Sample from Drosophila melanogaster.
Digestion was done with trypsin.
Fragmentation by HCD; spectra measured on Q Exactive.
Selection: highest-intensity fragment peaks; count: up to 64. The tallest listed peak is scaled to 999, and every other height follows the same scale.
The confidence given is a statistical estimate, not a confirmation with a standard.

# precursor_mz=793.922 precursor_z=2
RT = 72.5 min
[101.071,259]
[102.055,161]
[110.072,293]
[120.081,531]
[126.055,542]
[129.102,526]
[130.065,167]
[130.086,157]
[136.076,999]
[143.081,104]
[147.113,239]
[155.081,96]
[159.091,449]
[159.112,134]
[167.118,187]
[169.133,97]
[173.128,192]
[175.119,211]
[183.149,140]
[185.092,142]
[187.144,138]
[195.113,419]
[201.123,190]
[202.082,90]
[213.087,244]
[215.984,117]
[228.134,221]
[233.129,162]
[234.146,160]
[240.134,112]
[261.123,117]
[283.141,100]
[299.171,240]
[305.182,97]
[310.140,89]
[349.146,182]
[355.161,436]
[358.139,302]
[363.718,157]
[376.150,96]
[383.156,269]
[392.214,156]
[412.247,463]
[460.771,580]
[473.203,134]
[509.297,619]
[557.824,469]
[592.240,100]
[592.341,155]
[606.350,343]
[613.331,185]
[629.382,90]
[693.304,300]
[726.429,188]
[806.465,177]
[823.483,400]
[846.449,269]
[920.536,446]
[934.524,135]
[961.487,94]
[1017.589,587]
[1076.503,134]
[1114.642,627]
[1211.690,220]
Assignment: DPYPPPPPPPPFLR
Posterior probability: 99%
Alternative assignments: -
Chemical formula: C79H111N17O18; Matched intensity: 52%; Cleavages seen: 9 of 13; From protein: RNA-binding protein lark (lark, Q94901); Position in protein: 213-226; Species: Drosophila melanogaster; Residues whose order the peaks leave open: D1-P2, P10-L13
Peak identities: imm F 120.081, imm Y 136.076, internal PP-CO 167.118, y1 175.119, a2 185.092, internal PP 195.113, b2 213.087, internal PY-CO 233.129, internal PY 261.123, b3-H2O 358.139, b3 376.150, y7(2+) 412.247, y8(2+) 460.771, b4 473.203, y9(2+) 509.297, y10(2+) 557.824, y11(2+) 606.350, y5 629.382, y6 726.429, y7 823.483, y8 920.536, y9 1017.589, y10 1114.642, y11 1211.690